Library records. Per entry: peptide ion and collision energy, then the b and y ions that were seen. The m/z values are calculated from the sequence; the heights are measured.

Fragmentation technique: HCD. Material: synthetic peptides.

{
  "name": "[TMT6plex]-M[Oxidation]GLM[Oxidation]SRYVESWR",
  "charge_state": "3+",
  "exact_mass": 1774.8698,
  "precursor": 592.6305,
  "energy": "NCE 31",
  "ions": [[175.119,883,"y1+"],[338.674,46,"y5++"],[361.198,93,"y2+"],[377.206,93,"b1+"],[420.206,46,"y6++"],[434.227,70,"b2+"],[448.230,720,"y3+"],[469.243,163,"b6++"],[498.257,232,"y7++"],[541.773,186,"y8++"],[547.311,256,"b3+"],[577.273,488,"y4+"],[664.831,372,"b9++"],[671.832,46,"y10++"],[676.341,999,"y5+"],[694.347,186,"b4+"],[700.343,558,"y11++"],[708.347,395,"b10++"],[801.386,256,"b11++"],[839.405,743,"y6+"]]
}

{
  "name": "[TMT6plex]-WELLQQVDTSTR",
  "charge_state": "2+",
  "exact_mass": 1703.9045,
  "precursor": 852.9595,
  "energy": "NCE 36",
  "ions": [[175.119,210,"y1+"],[276.167,30,"y2+"],[363.199,50,"y3+"],[416.250,260,"b1+"],[464.246,999,"y4+"],[545.292,500,"b2+"],[579.273,100,"y5+"],[658.376,460,"b3+"],[678.342,50,"y6+"],[771.460,360,"b4+"],[806.400,90,"y7+"],[899.519,260,"b5+"],[934.459,160,"y8+"],[1027.577,180,"b6+"],[1047.543,220,"y9+"],[1126.646,80,"b7+"],[1160.627,230,"y10+"],[1241.673,260,"b8+"],[1289.670,250,"y11+"],[1342.720,20,"b9+"]]
}

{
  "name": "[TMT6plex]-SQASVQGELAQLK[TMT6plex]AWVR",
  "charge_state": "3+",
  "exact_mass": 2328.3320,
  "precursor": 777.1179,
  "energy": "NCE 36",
  "ions": [[175.119,999,"y1+"],[317.202,333,"b1+"],[445.261,333,"b2+"],[516.298,333,"b3+"],[531.304,166,"y4+"],[603.330,666,"b4+"],[657.416,500,"y9++"],[702.398,666,"b5+"],[750.448,166,"y11++"],[814.478,166,"y12++"],[830.457,333,"b6+"],[887.478,166,"b7+"],[888.562,166,"y5+"],[900.025,166,"b13++"],[907.528,166,"y14++"],[935.544,166,"b14++"],[943.047,166,"y15++"],[1001.646,166,"y6+"],[1016.521,666,"b8+"],[1028.583,166,"b15++"],[1078.117,333,"b16++"],[1129.704,333,"y7+"],[1200.741,333,"y8+"],[1499.890,166,"y11+"]]
}

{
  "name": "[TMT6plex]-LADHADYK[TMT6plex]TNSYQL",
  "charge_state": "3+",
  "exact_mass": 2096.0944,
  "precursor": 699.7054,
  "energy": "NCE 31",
  "ions": [[132.102,60,"y1+"],[260.160,253,"y2+"],[333.692,830,"b4++"],[343.254,72,"b1+"],[369.211,361,"b5++"],[414.291,60,"b2+"],[423.224,60,"y3+"],[426.724,999,"b6++"],[508.256,120,"b7++"],[510.256,12,"y4+"],[529.318,710,"b3+"],[666.377,193,"b4+"],[686.885,614,"b8++"],[725.346,12,"y6+"],[737.414,217,"b5+"],[784.899,24,"y11++"],[794.430,301,"b10++"],[837.946,337,"b11++"],[842.412,12,"y12++"],[852.441,120,"b6+"],[919.478,349,"b12++"],[983.507,60,"b13++"],[1015.505,12,"b7+"],[1082.604,48,"y7+"],[1245.668,36,"y8+"],[1360.695,60,"y9+"],[1431.732,24,"y10+"]]
}

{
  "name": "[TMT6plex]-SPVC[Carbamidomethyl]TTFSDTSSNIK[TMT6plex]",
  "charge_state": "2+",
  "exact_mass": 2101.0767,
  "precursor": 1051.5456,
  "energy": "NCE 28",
  "ions": [[317.202,999,"b1+"],[376.276,769,"y1+"],[414.255,10,"b2+"],[489.360,190,"y2+"],[513.323,320,"b3+"],[603.403,170,"y3+"],[673.354,210,"b4+"],[690.435,170,"y4+"],[774.402,160,"b5+"],[777.467,170,"y5+"],[795.388,20,"y12++"],[875.449,210,"b6+"],[878.514,599,"y6+"],[893.448,390,"y14++"],[993.541,160,"y7+"],[1022.518,170,"b7+"],[1080.573,310,"y8+"],[1109.550,90,"b8+"],[1224.577,280,"b9+"],[1227.642,160,"y9+"],[1325.625,30,"b10+"],[1328.690,110,"y10+"],[1412.656,30,"b11+"],[1429.737,80,"y11+"],[1499.689,20,"b12+"],[1589.768,70,"y12+"],[1613.731,30,"b13+"],[1726.816,30,"b14+"],[1785.889,80,"y14+"]]
}

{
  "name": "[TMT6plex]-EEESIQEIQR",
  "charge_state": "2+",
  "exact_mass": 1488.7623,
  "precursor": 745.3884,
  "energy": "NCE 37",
  "ions": [[175.119,999,"y1+"],[303.178,180,"y2+"],[359.213,500,"b1+"],[416.262,559,"y3+"],[488.255,390,"b2+"],[545.304,120,"y4+"],[617.298,450,"b3+"],[673.363,160,"y5+"],[704.330,989,"b4+"],[786.447,130,"y6+"],[817.414,719,"b5+"],[873.479,420,"y7+"],[945.473,549,"b6+"],[1002.521,300,"y8+"],[1074.515,779,"b7+"],[1131.564,370,"y9+"],[1187.599,160,"b8+"]]
}

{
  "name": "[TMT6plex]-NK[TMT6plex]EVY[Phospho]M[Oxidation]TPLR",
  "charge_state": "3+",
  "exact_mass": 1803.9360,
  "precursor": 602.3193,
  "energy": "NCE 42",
  "ions": [[175.119,999,"y1+"],[288.203,50,"y2+"],[344.213,200,"b1+"],[351.239,150,"b2++"],[385.256,869,"y3+"],[415.760,619,"b3++"],[465.295,569,"b4++"],[486.303,120,"y4+"],[586.810,360,"b5++"],[660.327,60,"b6++"],[830.514,20,"b3+"]]
}

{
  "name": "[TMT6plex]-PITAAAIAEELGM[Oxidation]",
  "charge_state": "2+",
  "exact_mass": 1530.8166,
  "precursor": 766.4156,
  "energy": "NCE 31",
  "ions": [[166.053,679,"y1+"],[223.075,899,"y2+"],[336.159,440,"y3+"],[440.307,90,"b2+"],[465.201,50,"y4+"],[541.355,70,"b3+"],[594.244,20,"y5+"],[612.392,140,"b4+"],[665.281,40,"y6+"],[683.429,290,"b5+"],[754.466,999,"b6+"],[867.550,909,"b7+"],[938.587,450,"b8+"],[1067.630,280,"b9+"],[1196.672,420,"b10+"],[1309.756,120,"b11+"],[1366.778,50,"b12+"]]
}

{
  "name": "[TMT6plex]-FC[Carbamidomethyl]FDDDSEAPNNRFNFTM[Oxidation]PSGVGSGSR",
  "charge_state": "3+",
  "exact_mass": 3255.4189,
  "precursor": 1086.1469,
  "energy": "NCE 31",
  "ions": [[175.119,125,"y1+"],[377.239,375,"b1+"],[537.269,125,"b2+"],[799.365,500,"b4+"],[803.401,375,"y9+"],[899.389,125,"b13++"],[914.392,500,"b5+"],[1006.474,500,"y19++"],[1029.418,999,"b6+"],[1114.511,624,"y21++"],[1154.002,125,"b17++"],[1172.025,250,"y22++"],[1198.552,125,"y12+"],[1227.520,125,"b18++"],[1229.538,250,"y23++"],[1245.493,500,"b8+"],[1316.530,375,"b9+"]]
}

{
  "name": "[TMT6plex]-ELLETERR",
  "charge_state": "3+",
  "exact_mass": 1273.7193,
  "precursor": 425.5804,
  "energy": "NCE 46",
  "ions": [[166.114,130,"y2++"],[175.119,619,"y1+"],[230.635,20,"y3++"],[281.159,40,"y4++"],[331.220,370,"y2+"],[345.680,10,"y5++"],[359.213,999,"b1+"],[402.222,30,"y6++"],[458.764,10,"y7++"],[460.263,10,"y3+"],[472.297,430,"b2+"],[561.310,20,"y4+"],[585.381,80,"b3+"],[690.353,10,"y5+"],[714.424,30,"b4+"]]
}